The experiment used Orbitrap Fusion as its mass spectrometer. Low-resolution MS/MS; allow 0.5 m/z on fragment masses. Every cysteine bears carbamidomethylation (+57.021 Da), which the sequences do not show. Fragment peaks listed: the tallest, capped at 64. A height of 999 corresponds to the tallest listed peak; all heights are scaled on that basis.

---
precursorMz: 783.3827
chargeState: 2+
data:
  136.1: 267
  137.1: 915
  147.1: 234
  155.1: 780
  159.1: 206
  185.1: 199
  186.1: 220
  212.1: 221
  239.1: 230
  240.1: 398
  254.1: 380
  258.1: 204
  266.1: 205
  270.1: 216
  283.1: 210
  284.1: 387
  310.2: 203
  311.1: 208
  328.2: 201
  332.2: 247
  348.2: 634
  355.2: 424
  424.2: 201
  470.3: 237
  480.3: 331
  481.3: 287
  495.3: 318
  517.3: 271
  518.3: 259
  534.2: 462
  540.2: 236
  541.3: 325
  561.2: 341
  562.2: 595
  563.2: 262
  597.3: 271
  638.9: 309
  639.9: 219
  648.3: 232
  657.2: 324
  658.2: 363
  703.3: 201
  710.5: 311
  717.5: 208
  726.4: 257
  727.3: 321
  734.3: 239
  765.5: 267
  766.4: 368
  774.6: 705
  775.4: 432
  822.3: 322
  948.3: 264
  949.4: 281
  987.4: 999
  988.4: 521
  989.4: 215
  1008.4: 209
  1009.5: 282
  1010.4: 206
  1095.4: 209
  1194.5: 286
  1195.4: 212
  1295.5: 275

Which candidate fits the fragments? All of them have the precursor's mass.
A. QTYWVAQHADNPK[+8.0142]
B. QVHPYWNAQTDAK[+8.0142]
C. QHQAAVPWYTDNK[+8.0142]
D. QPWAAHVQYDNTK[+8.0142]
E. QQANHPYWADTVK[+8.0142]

Result: E, QQANHPYWADTVK[+8.0142]. The b and y ions that match come to 4 for A, 2 for B, 4 for C, 3 for D and 10 for E.

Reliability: 0.99
Explained peaks:
155.1 → y1
254.1 → y2
355.2 → y3
470.3 → y4
541.3 → y5
727.3 → y6
987.4 → y8
328.2 → b3
137.1 → y1-H2O
239.1 → b2-H2O
240.1 → b2-NH3
310.2 → b3-H2O
311.1 → b3-NH3
424.2 → b4-H2O
561.2 → b5-H2O
658.2 → b6-H2O
822.3 → b7-NH3
1008.4 → b8-NH3
1194.5 → b10-NH3
1295.5 → b11-NH3
774.6 → precursor-H2O++
136.1 → Imm-Y
159.1 → Imm-W
988.4 → y8 iso1
1195.4 → b10-NH3 iso1